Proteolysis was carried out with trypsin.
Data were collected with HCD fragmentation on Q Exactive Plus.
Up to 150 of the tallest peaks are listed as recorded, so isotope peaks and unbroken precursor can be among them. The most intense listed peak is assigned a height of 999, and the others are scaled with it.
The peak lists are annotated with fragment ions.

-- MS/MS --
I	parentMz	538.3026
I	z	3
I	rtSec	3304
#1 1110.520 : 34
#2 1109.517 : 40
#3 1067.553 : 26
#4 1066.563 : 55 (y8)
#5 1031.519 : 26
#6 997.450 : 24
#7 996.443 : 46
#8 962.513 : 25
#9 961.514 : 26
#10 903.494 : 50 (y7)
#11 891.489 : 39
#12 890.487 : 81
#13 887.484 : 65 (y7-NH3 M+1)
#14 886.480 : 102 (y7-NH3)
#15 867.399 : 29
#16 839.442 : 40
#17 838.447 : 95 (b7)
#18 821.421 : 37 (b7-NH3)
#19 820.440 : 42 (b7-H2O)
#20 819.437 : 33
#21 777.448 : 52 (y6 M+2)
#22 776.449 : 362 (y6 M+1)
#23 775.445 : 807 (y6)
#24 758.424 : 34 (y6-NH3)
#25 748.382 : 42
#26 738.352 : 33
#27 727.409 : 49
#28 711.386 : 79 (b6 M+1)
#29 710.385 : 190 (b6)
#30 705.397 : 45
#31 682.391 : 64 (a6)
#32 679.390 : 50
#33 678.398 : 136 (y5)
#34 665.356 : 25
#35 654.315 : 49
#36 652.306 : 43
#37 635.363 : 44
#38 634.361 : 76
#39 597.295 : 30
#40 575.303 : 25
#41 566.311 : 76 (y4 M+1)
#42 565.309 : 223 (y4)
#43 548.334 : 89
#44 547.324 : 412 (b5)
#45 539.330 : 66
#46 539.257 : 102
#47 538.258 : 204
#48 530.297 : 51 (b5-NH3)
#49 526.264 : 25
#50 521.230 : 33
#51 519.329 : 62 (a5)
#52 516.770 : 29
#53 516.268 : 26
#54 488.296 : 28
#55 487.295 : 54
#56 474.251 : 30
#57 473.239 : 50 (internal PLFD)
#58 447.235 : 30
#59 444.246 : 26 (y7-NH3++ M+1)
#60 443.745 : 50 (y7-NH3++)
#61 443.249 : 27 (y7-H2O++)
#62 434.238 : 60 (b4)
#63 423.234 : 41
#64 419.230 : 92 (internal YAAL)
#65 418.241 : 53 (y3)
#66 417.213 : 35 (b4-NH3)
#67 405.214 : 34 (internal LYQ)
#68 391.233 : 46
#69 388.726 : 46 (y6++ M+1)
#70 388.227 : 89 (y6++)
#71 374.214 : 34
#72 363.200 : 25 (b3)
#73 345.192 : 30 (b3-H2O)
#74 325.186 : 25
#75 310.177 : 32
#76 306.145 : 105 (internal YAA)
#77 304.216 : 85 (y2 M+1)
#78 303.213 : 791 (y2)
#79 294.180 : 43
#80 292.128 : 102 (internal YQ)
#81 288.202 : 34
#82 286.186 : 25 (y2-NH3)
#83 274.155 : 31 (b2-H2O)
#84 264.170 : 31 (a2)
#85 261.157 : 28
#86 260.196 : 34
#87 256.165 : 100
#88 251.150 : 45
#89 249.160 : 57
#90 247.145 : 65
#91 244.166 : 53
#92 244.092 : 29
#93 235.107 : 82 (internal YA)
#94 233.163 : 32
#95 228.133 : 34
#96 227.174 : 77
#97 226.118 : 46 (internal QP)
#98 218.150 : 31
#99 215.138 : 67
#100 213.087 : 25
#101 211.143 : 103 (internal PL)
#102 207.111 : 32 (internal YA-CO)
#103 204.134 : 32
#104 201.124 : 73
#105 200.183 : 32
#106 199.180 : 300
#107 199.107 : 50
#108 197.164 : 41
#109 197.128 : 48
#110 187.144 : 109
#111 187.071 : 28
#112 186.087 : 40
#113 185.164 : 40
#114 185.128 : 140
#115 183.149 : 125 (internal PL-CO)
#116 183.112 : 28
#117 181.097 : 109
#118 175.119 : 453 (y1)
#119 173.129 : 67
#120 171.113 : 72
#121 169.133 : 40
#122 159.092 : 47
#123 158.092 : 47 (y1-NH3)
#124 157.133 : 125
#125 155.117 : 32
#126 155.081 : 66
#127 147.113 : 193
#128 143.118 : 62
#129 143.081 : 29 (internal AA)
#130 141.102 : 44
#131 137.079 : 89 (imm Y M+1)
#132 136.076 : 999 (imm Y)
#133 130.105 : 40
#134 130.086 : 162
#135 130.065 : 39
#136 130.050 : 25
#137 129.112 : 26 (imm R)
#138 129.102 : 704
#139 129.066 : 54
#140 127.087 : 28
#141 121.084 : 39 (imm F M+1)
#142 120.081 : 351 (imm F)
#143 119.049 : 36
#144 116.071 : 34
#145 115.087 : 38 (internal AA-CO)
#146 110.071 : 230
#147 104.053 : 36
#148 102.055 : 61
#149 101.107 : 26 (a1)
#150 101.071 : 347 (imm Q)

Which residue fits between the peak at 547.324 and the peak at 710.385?
The distance between the peaks is 163.061, which fits the residue mass of tyrosine (Y), 163.063.

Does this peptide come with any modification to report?
No.

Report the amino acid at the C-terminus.
R (arginine).

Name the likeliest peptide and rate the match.
KYAALYQPLFDKR
Reliability: confident, 99%
Competing matches: none in contention
Apparently also in the isolation window: LAANAFLAQR [z=2] - b2 185.128, b3 256.165, y3 374.214, y4 487.295, y8 890.487, y9 961.514